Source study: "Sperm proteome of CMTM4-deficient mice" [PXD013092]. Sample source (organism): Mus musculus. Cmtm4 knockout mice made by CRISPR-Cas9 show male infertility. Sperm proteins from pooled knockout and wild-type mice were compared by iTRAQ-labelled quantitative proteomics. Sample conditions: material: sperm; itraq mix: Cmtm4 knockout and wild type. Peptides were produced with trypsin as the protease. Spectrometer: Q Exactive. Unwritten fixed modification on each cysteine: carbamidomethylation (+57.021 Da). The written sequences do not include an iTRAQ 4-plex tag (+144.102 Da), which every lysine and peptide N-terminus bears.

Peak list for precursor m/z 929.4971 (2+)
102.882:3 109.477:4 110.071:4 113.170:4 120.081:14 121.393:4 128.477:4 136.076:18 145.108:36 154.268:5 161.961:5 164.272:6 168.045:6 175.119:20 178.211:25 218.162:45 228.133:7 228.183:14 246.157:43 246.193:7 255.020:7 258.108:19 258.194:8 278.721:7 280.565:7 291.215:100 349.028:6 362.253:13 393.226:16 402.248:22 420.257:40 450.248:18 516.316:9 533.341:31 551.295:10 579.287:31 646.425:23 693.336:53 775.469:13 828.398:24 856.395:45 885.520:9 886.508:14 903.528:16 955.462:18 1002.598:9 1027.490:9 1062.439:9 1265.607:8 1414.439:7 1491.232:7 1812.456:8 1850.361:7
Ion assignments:
120.081 imm F
136.076 imm Y
145.108 whole tag
218.162 a1
228.133 int(VQ)
246.157 b1
258.108 int(QE)
291.215 y1
393.226 b2
402.248 y2-H2O
420.257 y2
450.248 b3
516.316 y3-NH3
533.341 y3
551.295 a4
579.287 b4
646.425 y4
693.336 b5
775.469 y5
828.398 a6
856.395 b6
885.520 y6-H2O
886.508 y6-NH3
903.528 y6
955.462 b7
1002.598 y7
Rank 1: TFGENYVQELLEK (confident)
Modified residues: only the fixed ones
Monoisotopic mass: 1856.9764 Da
Error: +1.8 ppm
Backbone bonds with an ion: 12 of 12
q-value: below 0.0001
From protein: Pyridoxal phosphate homeostasis protein (Plpbp, Q9Z2Y8)
Organism: Mus musculus
Order not shown by the fragments: none